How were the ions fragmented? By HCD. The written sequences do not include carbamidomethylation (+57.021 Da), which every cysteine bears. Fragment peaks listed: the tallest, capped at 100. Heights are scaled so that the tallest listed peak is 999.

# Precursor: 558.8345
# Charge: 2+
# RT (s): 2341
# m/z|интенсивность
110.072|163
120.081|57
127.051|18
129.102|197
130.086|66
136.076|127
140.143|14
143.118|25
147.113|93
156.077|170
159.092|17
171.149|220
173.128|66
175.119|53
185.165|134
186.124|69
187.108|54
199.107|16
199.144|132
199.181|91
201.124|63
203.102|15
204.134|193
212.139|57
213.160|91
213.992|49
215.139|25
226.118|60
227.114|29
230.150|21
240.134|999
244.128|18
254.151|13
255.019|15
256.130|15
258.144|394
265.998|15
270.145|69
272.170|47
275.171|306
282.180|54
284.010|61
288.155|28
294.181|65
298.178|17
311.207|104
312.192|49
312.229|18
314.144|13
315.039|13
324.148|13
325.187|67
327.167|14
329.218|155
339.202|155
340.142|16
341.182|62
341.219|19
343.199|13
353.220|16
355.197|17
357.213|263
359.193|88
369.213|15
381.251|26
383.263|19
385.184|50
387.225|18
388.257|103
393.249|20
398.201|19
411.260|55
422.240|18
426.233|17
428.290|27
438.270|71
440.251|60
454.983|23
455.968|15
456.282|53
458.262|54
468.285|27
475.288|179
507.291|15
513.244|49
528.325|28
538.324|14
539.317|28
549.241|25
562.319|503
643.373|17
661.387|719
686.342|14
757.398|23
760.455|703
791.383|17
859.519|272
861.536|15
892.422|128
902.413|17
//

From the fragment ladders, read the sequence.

The precursor ion at m/z 558.8345 carries charge 2+, so its neutral mass is 1115.654 Da.

In the y series, reading runs from the C-terminus and begins at water plus a proton (19.018):
y1 147.113: +128.095 = K
y2 204.134: +57.021 = G
y3 275.171: +71.037 = A
y4 388.257: +113.086 = L/I
y5 475.288: +87.031 = S
y6 562.319: +87.031 = S
y7 661.387: +99.068 = V
y8 760.455: +99.068 = V
y9 859.519: +99.064 = V
Intact peptide (MH+) less the final y ion: 257.14 = tentatively E + K, or R + T, order unknown

b series, N-terminal end first, starting from the mass of a proton (1.007):
b? 258.144: +257.137 = tentatively E + K, or R + T, order unknown
b? 357.213: +99.069 = V
b? 456.282: +99.069 = V

So far the sequence reads [257.137]VVVSSLAGK, with masses in place of the unread parts. L stands for leucine or isoleucine, which have the same mass.

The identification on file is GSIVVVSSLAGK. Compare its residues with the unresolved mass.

GSI weighs 257.138, for the gap of 257.137.
Peptide mass: 1115.655 Da (calculated).

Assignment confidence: near certain, 99%
Assigned peaks:
mz,ion
127.051,b2-H2O
129.102,y1-H2O
130.086,y1-NH3
147.113,y1
171.149,internal-VV-CO
173.128,internal-SI-CO
185.165,internal-IV-CO
186.124,y2-H2O
187.108,y2-NH3
199.144,internal-VV
201.124,internal-SI
204.134,y2
213.160,internal-IV
230.150,a3
240.134,b3-H2O
258.144,b3
270.145,internal-SSL-H2O
275.171,y3
288.155,internal-SSL
312.229,internal-IVV
329.218,a4
339.202,b4-H2O
357.213,b4
359.193,internal-SSLA
387.225,internal-VSSL
388.257,y4
428.290,a5
438.270,b5-H2O
456.282,b5
458.262,y5-NH3
475.288,y5
562.319,y6
643.373,y7-H2O
661.387,y7
760.455,y8
859.519,y9